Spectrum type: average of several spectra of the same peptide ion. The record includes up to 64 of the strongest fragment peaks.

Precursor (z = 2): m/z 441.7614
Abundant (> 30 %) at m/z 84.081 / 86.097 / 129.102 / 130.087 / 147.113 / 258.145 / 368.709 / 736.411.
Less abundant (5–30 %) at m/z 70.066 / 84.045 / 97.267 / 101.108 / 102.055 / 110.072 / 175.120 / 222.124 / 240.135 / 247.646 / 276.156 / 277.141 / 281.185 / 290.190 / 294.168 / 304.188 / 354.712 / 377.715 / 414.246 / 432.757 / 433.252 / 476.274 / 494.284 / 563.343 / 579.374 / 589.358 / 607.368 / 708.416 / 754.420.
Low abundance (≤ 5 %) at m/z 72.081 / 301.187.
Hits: {"HRVTIEK": "95%"}
PTMs: none; Chemical formula: C38H67N13O11; Bond coverage: 4 of 6; Species: Escherichia coli
Assigned peaks: imm V (72.081); imm E-H2O (84.045); imm K-NH3 (84.081); imm L/I (86.097); imm K (101.108); imm E (102.055); imm H (110.072); y1-H2O (129.102); y1-NH3 (130.087); y1 (147.113); b4(2+) (247.646); y2-H2O (258.145); y2 (276.156); b2-NH3 (277.141); b2 (294.168); b5(2+) (304.188); b6(2+) (368.709); precursor-H2O(2+) (432.757); precursor-NH3(2+) (433.252); b4-H2O (476.274); b4 (494.284); a5 (579.374); y5 (589.358); b5 (607.368); a6 (708.416); b6 (736.411)

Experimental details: In terms of species, the sample is from Escherichia coli. Fragmentation method: HCD.